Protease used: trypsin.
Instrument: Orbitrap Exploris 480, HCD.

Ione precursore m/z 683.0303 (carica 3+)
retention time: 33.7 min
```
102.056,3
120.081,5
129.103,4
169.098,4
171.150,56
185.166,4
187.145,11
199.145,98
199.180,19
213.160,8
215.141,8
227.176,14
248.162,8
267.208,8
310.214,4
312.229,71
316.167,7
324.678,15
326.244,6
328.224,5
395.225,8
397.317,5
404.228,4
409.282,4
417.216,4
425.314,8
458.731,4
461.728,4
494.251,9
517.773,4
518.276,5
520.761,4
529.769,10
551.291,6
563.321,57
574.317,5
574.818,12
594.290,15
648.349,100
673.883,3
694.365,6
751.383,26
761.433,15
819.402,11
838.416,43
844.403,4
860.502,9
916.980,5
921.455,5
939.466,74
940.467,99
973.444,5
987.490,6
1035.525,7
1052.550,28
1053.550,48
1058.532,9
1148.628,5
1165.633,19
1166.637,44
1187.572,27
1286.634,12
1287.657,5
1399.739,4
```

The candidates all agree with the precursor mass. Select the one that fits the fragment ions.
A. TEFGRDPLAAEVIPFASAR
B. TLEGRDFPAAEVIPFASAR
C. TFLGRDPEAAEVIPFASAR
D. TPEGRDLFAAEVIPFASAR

Select B (TLEGRDFPAAEVIPFASAR). Matching b and y ions: 15 for A, 18 for B, 15 for C and 15 for D.

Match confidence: 99%
Ions assigned: 102.056: immonium E, 120.081: immonium F, 187.145: a2, 215.141: b2, 310.214: int VIP, 316.167: y3-NH3, 324.678: y6^2, 404.228: y4, 458.731: b8^2, 494.251: b9^2, 520.761: b10-H2O^2, 529.769: b10^2, 551.291: y5, 594.290: b11^2, 648.349: y6, 761.433: y7, 819.402: b7, 860.502: y8, 916.980: y17^2, 987.490: b9, 1058.532: b10, 1187.572: b11, 1286.634: b12, 1399.739: b13
Likely co-fragmented peptide: VVLLTSGMPAFTK (2+, m/z 682.39): 199.145: b2, 248.162: y2, 312.229: b3, 425.314: b4, 563.321: y5, 694.365: y6, 751.383: y7, 838.416: y8, 939.466: y9, 1052.550: y10, 1165.633: y11